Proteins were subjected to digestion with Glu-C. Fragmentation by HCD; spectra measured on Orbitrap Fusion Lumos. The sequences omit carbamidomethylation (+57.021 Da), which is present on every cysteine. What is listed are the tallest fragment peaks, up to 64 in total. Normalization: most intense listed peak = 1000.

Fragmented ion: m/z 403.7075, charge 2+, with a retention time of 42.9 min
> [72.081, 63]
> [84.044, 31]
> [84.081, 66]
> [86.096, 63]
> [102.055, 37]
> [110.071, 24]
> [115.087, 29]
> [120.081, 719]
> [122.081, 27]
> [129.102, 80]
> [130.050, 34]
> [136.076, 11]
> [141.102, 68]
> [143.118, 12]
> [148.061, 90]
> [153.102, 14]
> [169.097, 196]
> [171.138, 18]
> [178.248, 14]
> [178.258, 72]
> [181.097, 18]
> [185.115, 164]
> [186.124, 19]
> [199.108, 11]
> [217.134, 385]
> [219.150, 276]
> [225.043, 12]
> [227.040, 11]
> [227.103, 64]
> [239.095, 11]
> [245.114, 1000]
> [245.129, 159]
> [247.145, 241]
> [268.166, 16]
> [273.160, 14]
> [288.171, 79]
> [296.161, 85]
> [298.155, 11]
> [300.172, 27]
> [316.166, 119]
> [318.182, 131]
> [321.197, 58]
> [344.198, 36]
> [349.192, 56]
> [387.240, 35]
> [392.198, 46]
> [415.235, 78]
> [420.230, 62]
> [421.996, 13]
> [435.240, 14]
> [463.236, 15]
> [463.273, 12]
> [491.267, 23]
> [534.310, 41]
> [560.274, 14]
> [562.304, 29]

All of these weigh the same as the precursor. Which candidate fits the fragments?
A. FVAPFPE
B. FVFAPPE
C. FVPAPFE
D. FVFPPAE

Which one? A, FVAPFPE. b and y ion matches: 7 for A, 5 for B, 5 for C and 4 for D.

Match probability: 98%
Fragment matches: 148.061 y1 +E, 245.114 y2 +P, 560.274 y5 +APF, 247.145 b2 +FV, 318.182 b3 +A, 415.235 b4 +P, 562.304 b5 +F, 130.050 y1-H2O, 227.103 y2-H2O, 300.172 b3-H2O, 219.150 a2, 387.240 a4, 534.310 a5, 141.102 int(AP-CO), 169.097 int(AP), 217.134 int(PF-CO), 245.129 int(PF), 268.166 int(VAP), 316.166 int(APF), 72.081 immonium V, 84.044 immonium E-H2O, 102.055 immonium E, 120.081 immonium F